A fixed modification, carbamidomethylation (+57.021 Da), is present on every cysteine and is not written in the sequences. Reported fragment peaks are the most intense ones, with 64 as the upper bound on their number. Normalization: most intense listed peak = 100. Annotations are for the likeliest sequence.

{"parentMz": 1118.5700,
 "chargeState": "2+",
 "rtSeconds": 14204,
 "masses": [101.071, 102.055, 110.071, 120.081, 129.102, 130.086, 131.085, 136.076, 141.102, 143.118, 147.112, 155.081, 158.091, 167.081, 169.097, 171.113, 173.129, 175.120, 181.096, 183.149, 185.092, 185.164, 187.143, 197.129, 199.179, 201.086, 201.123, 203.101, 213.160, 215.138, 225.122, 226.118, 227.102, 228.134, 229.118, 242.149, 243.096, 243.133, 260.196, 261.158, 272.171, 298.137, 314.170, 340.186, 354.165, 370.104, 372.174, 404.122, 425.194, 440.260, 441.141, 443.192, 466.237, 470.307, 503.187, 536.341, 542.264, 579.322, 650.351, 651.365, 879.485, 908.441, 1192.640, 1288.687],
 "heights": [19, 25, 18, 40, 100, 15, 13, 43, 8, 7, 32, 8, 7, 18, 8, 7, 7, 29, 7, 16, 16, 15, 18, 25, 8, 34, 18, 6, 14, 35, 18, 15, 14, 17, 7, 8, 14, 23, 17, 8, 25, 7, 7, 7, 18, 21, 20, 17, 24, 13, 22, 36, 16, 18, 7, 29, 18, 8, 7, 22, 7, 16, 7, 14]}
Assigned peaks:
* 101.071 = Imm-Q
* 102.055 = a1
* 129.102 = y1-H2O
* 130.086 = y1-NH3
* 136.076 = Imm-Y
* 147.112 = y1
* 215.138 = a2
* 225.122 = b2-H2O
* 243.133 = b2
* 260.196 = y2
* 314.170 = int LEA
* 354.165 = b3-H2O
* 372.174 = b3
* 404.122 = int CQD
* 503.187 = int VCQD
* 536.341 = y4
* 651.365 = y5
* 879.485 = y7
Best match: ELEAVCQDVLSLLDN(deam)YLIK
Match confidence: strong, 90%
Chemical formula: C99H162N22O34S; Bond coverage: 7 of 18; Taxon: Homo sapiens; Observed mass: 2235.125 Da; Order taken from the database: E1-L2, A4-L12, L13-D14, Y16-L17

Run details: Origin (species): Homo sapiens. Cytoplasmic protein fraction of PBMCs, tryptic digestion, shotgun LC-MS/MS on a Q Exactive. Sample conditions: material: peripheral blood mononuclear cells; treatment: inflammatory stimulation; extract: cytoplasmic protein fraction; method: Q Exactive, shotgun LC-MS/MS. Protein cleavage by trypsin. Peptides were fragmented with HCD.